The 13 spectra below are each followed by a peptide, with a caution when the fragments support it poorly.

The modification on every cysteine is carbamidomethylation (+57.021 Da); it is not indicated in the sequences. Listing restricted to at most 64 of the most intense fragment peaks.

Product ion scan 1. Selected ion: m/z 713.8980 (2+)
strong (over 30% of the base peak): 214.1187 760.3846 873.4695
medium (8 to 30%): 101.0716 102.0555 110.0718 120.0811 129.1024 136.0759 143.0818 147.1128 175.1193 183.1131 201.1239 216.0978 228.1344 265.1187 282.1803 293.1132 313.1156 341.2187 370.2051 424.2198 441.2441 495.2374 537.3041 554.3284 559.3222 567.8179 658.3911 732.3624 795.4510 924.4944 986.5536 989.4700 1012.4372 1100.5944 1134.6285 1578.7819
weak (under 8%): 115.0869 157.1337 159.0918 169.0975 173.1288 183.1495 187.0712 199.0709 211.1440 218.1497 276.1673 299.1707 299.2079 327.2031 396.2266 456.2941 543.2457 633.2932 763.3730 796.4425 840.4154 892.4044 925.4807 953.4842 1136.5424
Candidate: ALNEDIIVGDVIR
Assignment confidence: 90%
Modified residues: none
Chemical formula: C62H107N17O21
Taxon: Trypanosoma brucei
Stretches of unproven order: A1-N3, E4-D5, G9-I12
Fragment annotation: y5 (559.3222), y1 (175.1193), y6 (658.3911), imm. E (102.0555), b3 (299.1707), b5 (543.2457), a2 (157.1337)

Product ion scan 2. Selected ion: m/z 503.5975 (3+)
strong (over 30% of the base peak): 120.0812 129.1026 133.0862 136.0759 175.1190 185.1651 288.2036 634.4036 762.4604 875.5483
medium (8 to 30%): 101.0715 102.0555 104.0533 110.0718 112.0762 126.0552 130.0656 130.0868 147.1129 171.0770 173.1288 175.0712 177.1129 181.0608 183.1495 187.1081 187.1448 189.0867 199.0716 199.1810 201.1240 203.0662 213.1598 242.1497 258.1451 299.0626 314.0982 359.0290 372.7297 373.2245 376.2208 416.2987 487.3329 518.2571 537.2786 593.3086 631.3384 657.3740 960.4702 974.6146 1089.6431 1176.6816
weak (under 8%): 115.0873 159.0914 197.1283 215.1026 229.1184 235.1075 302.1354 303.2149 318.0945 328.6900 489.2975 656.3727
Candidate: unidentified

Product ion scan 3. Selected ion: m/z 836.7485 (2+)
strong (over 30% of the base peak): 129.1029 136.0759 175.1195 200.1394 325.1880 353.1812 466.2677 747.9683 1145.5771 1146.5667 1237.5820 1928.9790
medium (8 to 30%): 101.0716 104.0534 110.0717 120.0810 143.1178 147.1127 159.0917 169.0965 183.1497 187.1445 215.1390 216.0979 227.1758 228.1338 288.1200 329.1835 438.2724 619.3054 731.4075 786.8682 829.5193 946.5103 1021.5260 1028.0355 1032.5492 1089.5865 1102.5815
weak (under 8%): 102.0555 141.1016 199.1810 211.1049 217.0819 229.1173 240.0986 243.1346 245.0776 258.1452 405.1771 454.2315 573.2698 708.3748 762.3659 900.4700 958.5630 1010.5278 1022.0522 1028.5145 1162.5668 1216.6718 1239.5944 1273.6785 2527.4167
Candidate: unassigned

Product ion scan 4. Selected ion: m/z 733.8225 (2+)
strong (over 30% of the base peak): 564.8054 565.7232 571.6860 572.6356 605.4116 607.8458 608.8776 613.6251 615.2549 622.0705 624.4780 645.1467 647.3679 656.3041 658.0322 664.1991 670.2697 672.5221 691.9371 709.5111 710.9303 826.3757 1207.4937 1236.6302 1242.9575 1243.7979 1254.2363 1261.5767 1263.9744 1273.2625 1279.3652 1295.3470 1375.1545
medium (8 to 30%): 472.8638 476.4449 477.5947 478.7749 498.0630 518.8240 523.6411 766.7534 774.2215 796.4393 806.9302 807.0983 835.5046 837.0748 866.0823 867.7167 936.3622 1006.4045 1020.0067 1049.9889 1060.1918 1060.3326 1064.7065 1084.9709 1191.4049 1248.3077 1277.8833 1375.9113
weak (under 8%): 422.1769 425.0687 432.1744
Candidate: none found

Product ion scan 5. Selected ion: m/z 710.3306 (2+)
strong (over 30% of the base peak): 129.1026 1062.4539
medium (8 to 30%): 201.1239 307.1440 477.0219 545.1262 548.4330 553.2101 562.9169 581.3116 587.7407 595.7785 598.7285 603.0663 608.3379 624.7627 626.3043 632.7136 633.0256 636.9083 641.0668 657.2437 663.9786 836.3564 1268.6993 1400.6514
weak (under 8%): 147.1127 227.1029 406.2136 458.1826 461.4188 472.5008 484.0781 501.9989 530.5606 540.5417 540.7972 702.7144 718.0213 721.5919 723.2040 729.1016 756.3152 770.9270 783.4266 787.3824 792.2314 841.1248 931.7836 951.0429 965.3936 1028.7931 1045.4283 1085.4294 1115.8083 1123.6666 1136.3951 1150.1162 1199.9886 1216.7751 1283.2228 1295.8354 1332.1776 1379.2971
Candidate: no reliable match

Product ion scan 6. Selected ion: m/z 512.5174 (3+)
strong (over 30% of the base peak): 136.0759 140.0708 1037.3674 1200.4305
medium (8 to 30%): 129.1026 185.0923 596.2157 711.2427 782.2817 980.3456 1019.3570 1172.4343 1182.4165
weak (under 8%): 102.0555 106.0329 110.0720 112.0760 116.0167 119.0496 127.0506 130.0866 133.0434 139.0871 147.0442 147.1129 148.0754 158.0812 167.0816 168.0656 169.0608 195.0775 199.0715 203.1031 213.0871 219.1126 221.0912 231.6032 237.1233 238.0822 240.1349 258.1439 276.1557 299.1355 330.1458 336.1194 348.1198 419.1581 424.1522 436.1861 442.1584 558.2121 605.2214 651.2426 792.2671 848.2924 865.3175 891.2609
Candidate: no peptide assigned

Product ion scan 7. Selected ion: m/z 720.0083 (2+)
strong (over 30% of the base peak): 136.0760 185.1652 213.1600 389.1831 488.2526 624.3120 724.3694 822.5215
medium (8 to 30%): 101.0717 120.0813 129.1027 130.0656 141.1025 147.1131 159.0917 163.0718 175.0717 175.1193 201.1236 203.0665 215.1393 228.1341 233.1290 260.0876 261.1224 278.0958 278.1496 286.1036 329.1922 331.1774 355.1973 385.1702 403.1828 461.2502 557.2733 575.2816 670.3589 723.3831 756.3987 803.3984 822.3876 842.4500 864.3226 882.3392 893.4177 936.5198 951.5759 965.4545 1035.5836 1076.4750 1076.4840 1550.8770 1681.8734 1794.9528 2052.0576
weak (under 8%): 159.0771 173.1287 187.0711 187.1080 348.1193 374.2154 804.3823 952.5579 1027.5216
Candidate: unidentified

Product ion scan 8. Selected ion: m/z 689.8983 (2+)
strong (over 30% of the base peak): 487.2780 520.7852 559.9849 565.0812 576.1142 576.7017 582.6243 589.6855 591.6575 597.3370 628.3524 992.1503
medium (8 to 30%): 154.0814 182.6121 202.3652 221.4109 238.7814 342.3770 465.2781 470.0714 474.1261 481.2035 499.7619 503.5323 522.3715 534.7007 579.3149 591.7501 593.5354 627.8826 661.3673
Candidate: no confident match

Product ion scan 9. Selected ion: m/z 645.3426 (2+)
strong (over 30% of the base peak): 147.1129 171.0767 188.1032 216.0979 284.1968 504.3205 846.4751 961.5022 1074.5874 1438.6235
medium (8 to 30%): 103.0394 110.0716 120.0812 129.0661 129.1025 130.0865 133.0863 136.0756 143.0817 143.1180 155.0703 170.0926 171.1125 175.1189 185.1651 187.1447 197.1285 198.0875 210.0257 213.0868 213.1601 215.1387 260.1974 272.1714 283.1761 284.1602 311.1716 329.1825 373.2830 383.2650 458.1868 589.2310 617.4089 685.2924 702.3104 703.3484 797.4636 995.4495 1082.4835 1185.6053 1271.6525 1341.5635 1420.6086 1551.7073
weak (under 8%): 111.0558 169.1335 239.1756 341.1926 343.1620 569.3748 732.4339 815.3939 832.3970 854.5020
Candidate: no peptide assigned

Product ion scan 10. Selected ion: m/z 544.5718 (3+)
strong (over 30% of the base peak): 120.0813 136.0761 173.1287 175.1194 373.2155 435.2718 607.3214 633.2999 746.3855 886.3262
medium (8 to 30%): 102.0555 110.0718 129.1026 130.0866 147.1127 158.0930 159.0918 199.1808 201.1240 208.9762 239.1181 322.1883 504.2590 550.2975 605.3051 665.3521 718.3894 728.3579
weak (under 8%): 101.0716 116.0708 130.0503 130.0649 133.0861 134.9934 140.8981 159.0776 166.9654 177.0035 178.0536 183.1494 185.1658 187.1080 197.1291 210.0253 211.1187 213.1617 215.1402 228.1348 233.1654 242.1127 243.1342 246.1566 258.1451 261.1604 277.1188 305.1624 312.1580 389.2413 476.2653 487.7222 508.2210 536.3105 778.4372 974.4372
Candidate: no peptide assigned

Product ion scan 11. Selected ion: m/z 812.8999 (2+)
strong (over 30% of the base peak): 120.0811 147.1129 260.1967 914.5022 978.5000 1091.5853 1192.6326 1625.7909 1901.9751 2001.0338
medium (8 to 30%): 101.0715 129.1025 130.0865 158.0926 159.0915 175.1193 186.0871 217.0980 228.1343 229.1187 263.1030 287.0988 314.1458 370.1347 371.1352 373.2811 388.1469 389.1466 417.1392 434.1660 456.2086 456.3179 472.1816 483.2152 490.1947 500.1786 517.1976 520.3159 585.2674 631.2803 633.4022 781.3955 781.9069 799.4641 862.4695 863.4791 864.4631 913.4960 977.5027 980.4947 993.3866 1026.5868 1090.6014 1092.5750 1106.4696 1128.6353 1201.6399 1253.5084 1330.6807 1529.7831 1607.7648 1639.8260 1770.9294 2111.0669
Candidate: none found

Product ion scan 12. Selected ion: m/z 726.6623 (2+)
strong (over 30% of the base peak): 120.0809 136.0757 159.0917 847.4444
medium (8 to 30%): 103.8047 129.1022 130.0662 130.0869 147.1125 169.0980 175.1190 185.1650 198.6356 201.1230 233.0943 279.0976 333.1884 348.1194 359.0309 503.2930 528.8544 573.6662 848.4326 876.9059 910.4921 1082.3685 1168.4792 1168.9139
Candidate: none found

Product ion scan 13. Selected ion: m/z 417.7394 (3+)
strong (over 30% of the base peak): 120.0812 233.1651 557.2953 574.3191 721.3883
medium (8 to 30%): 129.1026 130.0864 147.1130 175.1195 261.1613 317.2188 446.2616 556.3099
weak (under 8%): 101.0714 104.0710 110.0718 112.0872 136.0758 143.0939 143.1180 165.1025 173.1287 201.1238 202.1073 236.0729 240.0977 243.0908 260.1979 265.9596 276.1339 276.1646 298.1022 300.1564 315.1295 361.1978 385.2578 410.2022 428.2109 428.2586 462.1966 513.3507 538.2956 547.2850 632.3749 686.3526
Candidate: no reliable match

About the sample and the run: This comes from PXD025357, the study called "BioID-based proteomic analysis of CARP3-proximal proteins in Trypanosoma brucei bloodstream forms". Species of origin: Trypanosoma brucei. The protein sample was treated with trypsin for digestion. Mass spectrometer used: Q Exactive. Fragments with a clear isotope pattern were recalculated as singly charged ions.